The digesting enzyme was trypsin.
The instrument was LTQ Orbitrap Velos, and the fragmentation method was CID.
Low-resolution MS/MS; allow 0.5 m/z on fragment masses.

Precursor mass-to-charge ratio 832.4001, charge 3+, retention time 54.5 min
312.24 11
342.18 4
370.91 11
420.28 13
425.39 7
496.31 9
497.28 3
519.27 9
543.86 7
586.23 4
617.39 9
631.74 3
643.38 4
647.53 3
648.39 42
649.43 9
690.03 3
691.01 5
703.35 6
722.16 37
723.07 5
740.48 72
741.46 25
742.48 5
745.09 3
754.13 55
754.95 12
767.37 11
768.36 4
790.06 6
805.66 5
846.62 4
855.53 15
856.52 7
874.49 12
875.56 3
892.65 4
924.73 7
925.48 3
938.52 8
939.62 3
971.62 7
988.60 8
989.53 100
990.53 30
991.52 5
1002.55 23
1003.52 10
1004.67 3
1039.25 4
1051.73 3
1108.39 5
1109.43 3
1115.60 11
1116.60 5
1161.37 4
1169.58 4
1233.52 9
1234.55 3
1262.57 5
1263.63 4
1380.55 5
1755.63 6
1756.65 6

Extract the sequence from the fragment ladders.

In neutral form, the 3+ precursor at m/z 832.4001 has a mass of 2494.178 Da.

y series, reading in from the C-terminus, initial value water plus a proton (19.018):
y2 312.24: +293.22 = a gap that may be H + R (this step gives no order)
y3 425.39: +113.15 = L/I
y4 496.31: +70.92 = A
y5 643.38: +147.07 = F
y6 740.48: +97.10 = P
y7 855.53: +115.05 = D
y8 1002.55: +147.02 = maybe F, or M(+15.99)
y9 1115.60: +113.05 = L/I
y10 1262.57: +146.97 = F
Gap between the last y ion and the whole peptide (MH+): 1232.62 = unidentified residues

b series, N-terminal residue first, counted from a proton (1.007):
b1 420.28: +419.27 = D with the terminal +304.21
b2 519.27: +98.99 = V
b3 648.39: +129.12 = E
b5 874.49: +226.10 = a gap that may be E + P, or L/I + L/I (this step gives no order)
b6 989.53: +115.04 = D
b8 1233.52: +243.99 = a gap that may be D + E, or F + P, or L/I + M, or M(+15.99) + P (this step gives no order)
b9 1380.55: +147.03 = F

The steps fix [iTRAQ8plex]-DVE<226.10>D<243.99>FL<147.02>DPFAL<293.22>, where a mass stands for residues that they leave open. Each L may be isoleucine.

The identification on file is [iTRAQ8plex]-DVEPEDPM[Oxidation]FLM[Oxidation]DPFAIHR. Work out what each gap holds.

226.10 = PE (calculated 226.095)
243.99 = PM[Oxidation] (calculated 244.088)
147.02 = M[Oxidation] (calculated 147.035)
293.22 = HR (calculated 293.160)
Calculated mass 2494.182 Da; observed 2494.178 Da.

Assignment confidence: confident, 99%
Fragment annotation:
- b6, 989.53
- y6, 740.48
- y12^2, 754.13
- b3, 648.39
- b6 M+1, 990.53
- y6 M+1, 741.46
- y8, 1002.55
- y7, 855.53
- b1, 420.28
- b5, 874.49
- y9, 1115.60
- y6^2, 370.91
- y2, 312.24
- y8 M+1, 1003.52
- b2, 519.27
- b8, 1233.52
- b3 M+1, 649.43
- y4, 496.31
- y3, 425.39
- y15^2, 924.73
- b9^2, 691.01
- y10, 1262.57
- y9 M+1, 1116.60
- b9, 1380.55
- y5, 643.38
- b17^2, 1161.37
- y10 M+1, 1263.63
- b8 M+1, 1234.55
- y12-18^2, 745.09
- y4 M+1, 497.28
- b5 M+1, 875.56